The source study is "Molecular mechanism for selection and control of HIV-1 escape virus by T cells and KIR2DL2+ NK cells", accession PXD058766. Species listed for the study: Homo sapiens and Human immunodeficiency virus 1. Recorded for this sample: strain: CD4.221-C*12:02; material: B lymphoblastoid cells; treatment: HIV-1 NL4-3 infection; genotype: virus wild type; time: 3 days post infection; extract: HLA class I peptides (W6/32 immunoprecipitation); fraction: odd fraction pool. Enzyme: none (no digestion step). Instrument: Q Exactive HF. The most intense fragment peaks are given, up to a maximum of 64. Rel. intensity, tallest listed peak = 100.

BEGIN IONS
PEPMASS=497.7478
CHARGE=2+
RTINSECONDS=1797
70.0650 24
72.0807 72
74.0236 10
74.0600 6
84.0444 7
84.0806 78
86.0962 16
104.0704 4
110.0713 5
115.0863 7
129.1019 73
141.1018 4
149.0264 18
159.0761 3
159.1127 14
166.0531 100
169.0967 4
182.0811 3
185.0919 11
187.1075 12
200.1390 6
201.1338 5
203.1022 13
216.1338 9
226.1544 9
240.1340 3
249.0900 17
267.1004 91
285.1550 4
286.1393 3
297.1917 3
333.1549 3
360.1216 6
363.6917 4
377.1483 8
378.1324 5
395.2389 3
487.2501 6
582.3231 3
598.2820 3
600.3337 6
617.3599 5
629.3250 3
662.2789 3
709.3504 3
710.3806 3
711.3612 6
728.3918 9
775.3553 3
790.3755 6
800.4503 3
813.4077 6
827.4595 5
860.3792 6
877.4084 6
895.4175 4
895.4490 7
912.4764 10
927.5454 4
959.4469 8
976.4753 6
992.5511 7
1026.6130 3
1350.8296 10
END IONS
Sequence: VSKGDLQTM[Oxidation]
Reliability: firm
Mass error: +1.0 ppm
Explained intensity: 63%
Bond coverage: 6 of 8
From protein: SUN domain-containing protein 1 (SUN1, O94901)
Location: 542-550
Stretches of unproven order: K3-D5
Identified fragments:
imm V 72.0807
imm T 74.0600
imm Q-NH3 84.0444
imm K-NH3 84.0806
imm L/I 86.0962
a2 159.1127
y1 166.0531
b2-H2O 169.0967
b2 187.1075
y2-CH4SO 203.1022
internal-SK 216.1338
y2-H2O 249.0900
y2 267.1004
internal-GDL 286.1393
b3-H2O 297.1917
y3-H2O 377.1483
y3-NH3 378.1324
b5 487.2501
b6-H2O 582.3231
b6 600.3337
y6-H2O 662.2789
b7-H2O 710.3806
b7-NH3 711.3612
b7 728.3918
y7-H2O 790.3755
y8-H2O 877.4084
y8 895.4175